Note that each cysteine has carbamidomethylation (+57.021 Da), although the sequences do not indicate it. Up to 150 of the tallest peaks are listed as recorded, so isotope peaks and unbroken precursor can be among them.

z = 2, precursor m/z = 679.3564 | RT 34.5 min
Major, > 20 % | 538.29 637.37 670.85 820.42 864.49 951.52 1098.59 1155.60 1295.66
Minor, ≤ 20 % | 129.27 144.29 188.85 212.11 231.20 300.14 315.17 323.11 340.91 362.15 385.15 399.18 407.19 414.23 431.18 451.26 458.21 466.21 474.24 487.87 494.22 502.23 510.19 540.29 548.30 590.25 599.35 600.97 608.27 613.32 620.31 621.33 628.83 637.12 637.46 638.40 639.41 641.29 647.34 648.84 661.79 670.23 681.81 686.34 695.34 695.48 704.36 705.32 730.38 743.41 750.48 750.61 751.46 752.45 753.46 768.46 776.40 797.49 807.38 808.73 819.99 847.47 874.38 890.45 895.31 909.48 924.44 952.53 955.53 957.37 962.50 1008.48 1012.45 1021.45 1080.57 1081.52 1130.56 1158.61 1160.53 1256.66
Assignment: TTGFSNIVSYLR
Certainty: very high
Modified residues: none; Formula: C61H96N16O19; Monoisotopic mass: 1356.7038 Da; Precursor error: -4.1 ppm; Backbone bonds with an ion: 9 of 11; Species: Periconia digitata; Order not shown by the fragments: Y10-R12
Fragment annotation: 407.19 [b4], 451.26 [y3], 494.22 [b5], 538.29 [y4], 590.25 [b6-H2O], 608.27 [b6], 620.31 [y11-NH3(2+)], 628.83 [y11(2+)], 637.37 [y5], 670.85 [precursor-NH3(2+)], 820.42 [b8], 847.47 [y7-NH3], 864.49 [y7], 951.52 [y8], 1080.57 [y9-H2O], 1098.59 [y9], 1155.60 [y10], 1256.66 [y11]

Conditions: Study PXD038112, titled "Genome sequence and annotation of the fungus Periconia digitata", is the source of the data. Taxonomy: Periconia digitata. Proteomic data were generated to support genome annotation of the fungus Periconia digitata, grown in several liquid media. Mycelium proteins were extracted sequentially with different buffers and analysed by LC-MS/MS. Conditions of this sample: strain: Y3 (CNCM I-4278); material: mycelium. Digestion: trypsin. Which instrument? timsTOF Pro.